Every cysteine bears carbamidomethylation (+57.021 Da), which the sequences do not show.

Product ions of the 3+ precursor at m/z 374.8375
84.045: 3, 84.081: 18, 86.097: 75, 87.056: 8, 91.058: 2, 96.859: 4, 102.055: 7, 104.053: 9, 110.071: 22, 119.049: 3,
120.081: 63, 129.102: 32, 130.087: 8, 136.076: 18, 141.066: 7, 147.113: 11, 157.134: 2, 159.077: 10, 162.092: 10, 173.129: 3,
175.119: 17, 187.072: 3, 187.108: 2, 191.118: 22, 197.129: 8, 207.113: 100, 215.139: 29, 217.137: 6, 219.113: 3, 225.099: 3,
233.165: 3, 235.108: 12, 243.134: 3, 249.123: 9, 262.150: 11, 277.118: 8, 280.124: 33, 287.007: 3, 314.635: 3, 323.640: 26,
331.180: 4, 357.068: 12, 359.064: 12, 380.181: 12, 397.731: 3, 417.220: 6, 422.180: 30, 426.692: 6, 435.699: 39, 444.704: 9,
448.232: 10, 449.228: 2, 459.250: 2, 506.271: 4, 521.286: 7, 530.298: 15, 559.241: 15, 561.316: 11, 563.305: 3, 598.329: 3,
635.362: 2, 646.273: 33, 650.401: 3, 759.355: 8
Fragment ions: y1 +R 175.119, y2 +S 262.150, y3 +C 422.180, y4 +H 559.241, y4^2 280.124, y5 +S 646.273, y5^2 323.640, y6 +L 759.355, y6^2 380.181, y7^2 +E 444.704, b2 +SF 235.108, y5-H2O^2 314.635, y7-H2O^2 435.699, a2 207.113, internal-EL-CO 215.139, internal-SH 225.099, internal-EL 243.134, internal-FE-CO 249.123, internal-FE 277.118, Imm-E-H2O 84.045, Imm-L/I 86.097, Imm-E 102.055, Imm-H 110.071, Imm-F 120.081
Plausible peptides:
#1 SFELSHCSR (99%)
Modifications: only the fixed ones | Calculated mass: 1121.4924 Da | Mass error: -1.5 ppm | Backbone bonds with an ion: 7 of 8 | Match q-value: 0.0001 | Organism: Arabidopsis thaliana

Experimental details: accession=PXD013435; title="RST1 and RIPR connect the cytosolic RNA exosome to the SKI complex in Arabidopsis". Material from Arabidopsis thaliana was analysed. Flower buds lysed in Tris/NaCl/Triton buffer; anti-GFP (or anti-HA control) magnetic microbead IP on MACS columns; on-bead elution, trypsin digestion; nanoLC-MS/MS on EASY-nLC 1000 with Q Exactive Plus. The proteins underwent trypsin digestion.